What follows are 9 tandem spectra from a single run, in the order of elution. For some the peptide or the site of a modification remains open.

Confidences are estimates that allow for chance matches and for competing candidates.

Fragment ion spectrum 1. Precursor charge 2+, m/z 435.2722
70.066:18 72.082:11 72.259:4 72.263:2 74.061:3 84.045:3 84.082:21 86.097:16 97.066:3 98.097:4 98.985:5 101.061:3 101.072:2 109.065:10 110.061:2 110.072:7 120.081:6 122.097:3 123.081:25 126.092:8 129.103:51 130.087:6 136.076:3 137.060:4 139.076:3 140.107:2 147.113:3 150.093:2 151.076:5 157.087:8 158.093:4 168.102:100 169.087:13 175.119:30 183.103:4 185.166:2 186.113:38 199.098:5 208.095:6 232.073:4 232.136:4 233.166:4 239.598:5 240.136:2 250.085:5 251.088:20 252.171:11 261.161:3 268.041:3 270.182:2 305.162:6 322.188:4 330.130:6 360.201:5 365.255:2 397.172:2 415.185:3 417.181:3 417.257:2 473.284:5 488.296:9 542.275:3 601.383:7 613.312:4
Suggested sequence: no peptide assigned
Precursor neutral mass: 868.530 Da

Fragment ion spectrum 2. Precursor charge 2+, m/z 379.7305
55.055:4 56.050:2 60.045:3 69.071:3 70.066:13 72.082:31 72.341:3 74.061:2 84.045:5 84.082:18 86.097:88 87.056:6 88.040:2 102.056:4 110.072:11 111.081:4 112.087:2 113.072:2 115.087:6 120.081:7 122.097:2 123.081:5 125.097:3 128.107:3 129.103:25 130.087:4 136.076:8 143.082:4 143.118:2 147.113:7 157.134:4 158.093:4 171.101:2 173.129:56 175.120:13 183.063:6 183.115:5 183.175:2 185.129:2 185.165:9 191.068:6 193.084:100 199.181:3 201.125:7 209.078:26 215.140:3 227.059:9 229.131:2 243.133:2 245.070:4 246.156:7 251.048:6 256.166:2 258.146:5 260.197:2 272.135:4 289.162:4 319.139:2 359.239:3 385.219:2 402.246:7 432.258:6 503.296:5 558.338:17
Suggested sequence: SIGVIGGR
Estimated probability: 70%
Precursor neutral mass: 757.446 Da
Peaks accounted for: y1 at 175.12, y3 at 289.16, y4 at 402.25, y6 at 558.34, b2 at 201.13, b3 at 258.15, y1-NH3 at 158.09, y3-NH3 at 272.14, y4-NH3 at 385.22, b2-H2O at 183.12, a1 at 60.05, a2 at 173.13, imm V at 72.08, imm L/I at 86.10, imm R-NH3 at 112.09

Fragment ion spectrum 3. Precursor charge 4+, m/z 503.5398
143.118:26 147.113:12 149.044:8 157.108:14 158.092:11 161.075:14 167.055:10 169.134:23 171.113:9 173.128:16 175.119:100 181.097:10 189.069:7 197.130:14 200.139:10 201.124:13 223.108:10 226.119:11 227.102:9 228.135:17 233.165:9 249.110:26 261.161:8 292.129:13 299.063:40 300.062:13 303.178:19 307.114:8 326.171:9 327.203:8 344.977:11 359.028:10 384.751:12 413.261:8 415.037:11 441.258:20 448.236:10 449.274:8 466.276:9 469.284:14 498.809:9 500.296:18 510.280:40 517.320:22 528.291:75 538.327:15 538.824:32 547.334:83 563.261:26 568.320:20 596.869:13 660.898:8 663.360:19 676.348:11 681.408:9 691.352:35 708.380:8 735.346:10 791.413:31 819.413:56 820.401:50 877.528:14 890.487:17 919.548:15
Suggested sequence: RVGGASYQVPVEIRPARR
Estimated probability: 99%
Source protein: Small ribosomal subunit protein uS7 (rpsG, A0A0K2G9L3)
Protein positions: 79-96
Precursor neutral mass: 2010.130 Da
Peaks accounted for: y1 at 175.12, y6 2+ at 384.75, y7 2+ at 449.27, y8 2+ at 498.81, y9 2+ at 547.33, y10 2+ at 596.87, y11 2+ at 660.90, b5 at 441.26, b6 at 528.29, b7 at 691.35, b8 at 819.41, y1-H2O at 157.11, y1-NH3 at 158.09, y9-H2O 2+ at 538.33, y9-NH3 2+ at 538.82, b6-H2O at 510.28, a5 at 413.26, a6 at 500.30, a7 at 663.36, a8 at 791.41, internal VP-CO at 169.13, internal VP at 197.13, internal QV-CO at 200.14, internal QV at 228.14, internal YQ at 292.13, internal PVE at 326.17

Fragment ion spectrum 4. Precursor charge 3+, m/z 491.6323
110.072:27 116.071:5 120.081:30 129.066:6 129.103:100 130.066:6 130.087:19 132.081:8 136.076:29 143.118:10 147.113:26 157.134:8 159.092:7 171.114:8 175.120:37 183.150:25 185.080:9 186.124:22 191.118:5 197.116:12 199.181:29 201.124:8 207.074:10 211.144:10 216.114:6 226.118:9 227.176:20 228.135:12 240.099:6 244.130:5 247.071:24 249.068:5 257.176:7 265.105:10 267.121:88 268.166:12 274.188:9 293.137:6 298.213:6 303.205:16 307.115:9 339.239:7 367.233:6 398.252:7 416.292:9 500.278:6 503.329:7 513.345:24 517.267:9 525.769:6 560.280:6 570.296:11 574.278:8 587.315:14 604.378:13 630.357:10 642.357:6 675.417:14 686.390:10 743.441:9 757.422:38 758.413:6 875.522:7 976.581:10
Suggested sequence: GKTPLTSIATSLKR
Estimated probability: 90%
Source protein: HTH HARE-type domain-containing protein (NITMOv2_0042, A0A0K2G697)
Protein positions: 134-147
Precursor neutral mass: 1471.875 Da
Peaks accounted for: y1 at 175.12, y3 at 416.29, y4 at 503.33, y5 at 604.38, y6 at 675.42, y8 at 875.52, y9 at 976.58, b2 at 186.12

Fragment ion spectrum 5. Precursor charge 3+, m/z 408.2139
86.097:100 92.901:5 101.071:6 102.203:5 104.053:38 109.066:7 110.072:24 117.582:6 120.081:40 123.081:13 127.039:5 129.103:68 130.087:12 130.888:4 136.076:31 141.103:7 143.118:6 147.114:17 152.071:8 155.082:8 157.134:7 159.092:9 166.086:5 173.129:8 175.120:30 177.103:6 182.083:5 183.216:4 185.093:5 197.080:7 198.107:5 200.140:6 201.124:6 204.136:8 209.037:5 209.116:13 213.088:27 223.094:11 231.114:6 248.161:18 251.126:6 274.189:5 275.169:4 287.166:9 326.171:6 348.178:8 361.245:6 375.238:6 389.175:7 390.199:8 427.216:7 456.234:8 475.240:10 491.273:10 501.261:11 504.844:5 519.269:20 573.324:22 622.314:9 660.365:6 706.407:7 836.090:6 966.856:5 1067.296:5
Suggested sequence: GRGFTMPDLTK
Estimated probability: 90%
Source protein: AsmA domain-containing protein (NITMOv2_0201, A0A0K2G6P0)
Protein positions: 359-369
Precursor neutral mass: 1221.620 Da
Peaks accounted for: y1 at 147.11, y2 at 248.16, y3 at 361.25, y5 at 573.32, y5 2+ at 287.17, b5 at 519.27, y1-H2O at 129.10, y1-NH3 at 130.09, b5-H2O at 501.26, a5 at 491.27, internal PDL at 326.17, imm L/I at 86.10, imm M at 104.05, imm F at 120.08

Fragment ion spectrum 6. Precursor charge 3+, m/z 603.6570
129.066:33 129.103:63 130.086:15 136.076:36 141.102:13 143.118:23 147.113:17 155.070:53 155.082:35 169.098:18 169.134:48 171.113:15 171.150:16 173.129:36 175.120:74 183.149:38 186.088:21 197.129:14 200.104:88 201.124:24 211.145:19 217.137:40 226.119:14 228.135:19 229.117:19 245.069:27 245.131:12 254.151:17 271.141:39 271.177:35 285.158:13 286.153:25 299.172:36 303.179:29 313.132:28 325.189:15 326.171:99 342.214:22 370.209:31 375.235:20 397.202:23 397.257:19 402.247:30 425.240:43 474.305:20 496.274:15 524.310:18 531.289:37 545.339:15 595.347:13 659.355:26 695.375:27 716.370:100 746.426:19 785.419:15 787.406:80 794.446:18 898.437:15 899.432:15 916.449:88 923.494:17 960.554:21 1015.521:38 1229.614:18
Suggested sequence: AGAVAPLDVVEAGQEVQR
Estimated probability: 99%
Source protein: Putative Outer membrane efflux protein (NITMOv2_4293, A0A0K2GI97)
Protein positions: 225-242
Precursor neutral mass: 1807.949 Da
Peaks accounted for: y1 at 175.12, y2 at 303.18, y3 at 402.25, y4 at 531.29, y5 at 659.36, y6 at 716.37, y7 at 787.41, y8 at 916.45, y9 at 1015.52, y11 at 1229.61, b2 at 129.07, b3 at 200.10, b4 at 299.17, b5 at 370.21, b8 at 695.38, b9 at 794.45, y2-NH3 at 286.15, y8-H2O at 898.44, y8-NH3 at 899.43, a4 at 271.18, a5 at 342.21, internal AP-CO at 141.10, internal AV-CO at 143.12, internal AP at 169.10, internal AV at 171.11, internal PL-CO at 183.15, internal GQ at 186.09, internal LD-CO at 201.12, internal PL at 211.15, internal VQ at 228.14, internal LD at 229.12, internal PLD at 326.17, internal PLDV at 425.24, internal PLDVV at 524.31

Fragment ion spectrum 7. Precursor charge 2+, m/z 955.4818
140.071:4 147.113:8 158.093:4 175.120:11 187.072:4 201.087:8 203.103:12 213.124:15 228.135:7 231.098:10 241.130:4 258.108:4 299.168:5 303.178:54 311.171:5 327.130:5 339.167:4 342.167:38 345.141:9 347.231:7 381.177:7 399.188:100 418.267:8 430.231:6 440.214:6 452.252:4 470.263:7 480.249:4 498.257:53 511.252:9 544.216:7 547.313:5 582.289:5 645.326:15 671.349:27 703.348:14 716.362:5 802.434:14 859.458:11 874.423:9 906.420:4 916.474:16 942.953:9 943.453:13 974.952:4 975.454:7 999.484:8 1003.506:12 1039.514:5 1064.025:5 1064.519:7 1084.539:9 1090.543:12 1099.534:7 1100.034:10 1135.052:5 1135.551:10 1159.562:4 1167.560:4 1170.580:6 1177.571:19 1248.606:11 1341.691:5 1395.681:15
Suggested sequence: no confident match
Precursor neutral mass: 1908.949 Da

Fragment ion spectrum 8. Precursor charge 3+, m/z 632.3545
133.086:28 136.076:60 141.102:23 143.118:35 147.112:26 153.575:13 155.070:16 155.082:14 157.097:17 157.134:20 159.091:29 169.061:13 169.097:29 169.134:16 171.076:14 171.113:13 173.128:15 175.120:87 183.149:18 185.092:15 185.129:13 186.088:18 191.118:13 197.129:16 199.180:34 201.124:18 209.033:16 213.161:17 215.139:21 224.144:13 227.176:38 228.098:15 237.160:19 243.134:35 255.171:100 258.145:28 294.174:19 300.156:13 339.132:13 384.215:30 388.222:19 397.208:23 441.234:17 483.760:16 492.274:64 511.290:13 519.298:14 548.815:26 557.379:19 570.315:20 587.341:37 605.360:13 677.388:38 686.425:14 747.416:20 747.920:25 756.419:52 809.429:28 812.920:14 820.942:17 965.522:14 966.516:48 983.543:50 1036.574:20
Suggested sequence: unassigned
Precursor neutral mass: 1894.042 Da

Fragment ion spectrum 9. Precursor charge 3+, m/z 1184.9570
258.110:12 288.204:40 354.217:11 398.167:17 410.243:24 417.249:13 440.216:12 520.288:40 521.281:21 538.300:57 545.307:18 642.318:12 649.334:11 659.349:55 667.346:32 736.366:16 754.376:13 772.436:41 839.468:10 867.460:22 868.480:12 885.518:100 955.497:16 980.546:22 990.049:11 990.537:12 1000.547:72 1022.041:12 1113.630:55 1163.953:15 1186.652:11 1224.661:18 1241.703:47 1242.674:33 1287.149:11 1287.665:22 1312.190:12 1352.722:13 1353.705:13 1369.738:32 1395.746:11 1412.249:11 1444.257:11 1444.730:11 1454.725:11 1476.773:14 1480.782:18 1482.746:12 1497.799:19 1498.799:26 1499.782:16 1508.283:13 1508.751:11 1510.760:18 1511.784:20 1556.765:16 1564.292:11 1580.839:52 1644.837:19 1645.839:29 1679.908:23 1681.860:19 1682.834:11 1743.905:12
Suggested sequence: [Gln->pyro-Glu]-QVAKQESLLSSLQDGNKVM[Oxidation]QQQIDLLNQELR
Estimated probability: 99%
Source protein: Lipoprotein (NITMOv2_3711, A0A0K2GGL1)
Protein positions: 51-81
Precursor neutral mass: 3551.849 Da
Peaks accounted for: y2 at 288.20, y3 at 417.25, y4 at 545.31, y5 at 659.35, y6 at 772.44, y7 at 885.52, y8 at 1000.55, y9 at 1113.63, y10 at 1241.70, y11 at 1369.74, y12 at 1497.80, y13 at 1644.84, y14 at 1743.91, y17 2+ at 1022.04, y22 2+ at 1287.15, y26 2+ at 1508.28, b4 at 410.24, b5 at 538.30, b6 at 667.35, b7 at 754.38, b8 at 867.46, b9 at 980.55, b13 at 1395.75, b16 at 1681.86, y5-NH3 at 642.32, y7-NH3 at 868.48, y10-NH3 at 1224.66, y11-NH3 at 1352.72, y12-NH3 at 1480.78, y13-CH4SO at 1580.84, y14-CH4SO at 1679.91, y26-NH3 2+ at 1499.78, b5-H2O at 520.29, b5-NH3 at 521.28, b6-H2O at 649.33, b7-H2O at 736.37, a8 at 839.47, internal QE at 258.11, y12 iso1 at 1498.80, y13 iso1 at 1645.84

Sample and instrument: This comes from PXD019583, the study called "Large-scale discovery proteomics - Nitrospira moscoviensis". Taxonomy: Nitrospira moscoviensis. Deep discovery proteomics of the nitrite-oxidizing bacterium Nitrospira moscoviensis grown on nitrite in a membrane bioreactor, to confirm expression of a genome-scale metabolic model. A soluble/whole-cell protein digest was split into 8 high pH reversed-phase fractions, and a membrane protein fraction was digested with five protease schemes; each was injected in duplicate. Sample conditions: strain: M-1; genome: NZ_CP011801.1; material: cells; medium: NOB mineral salts medium with nitrite; setting: membrane bioreactor, steady state; extract: membrane protein fraction (DDM solubilised). Enzyme used for proteolysis: trypsin. Instrument for these spectra: Q Exactive.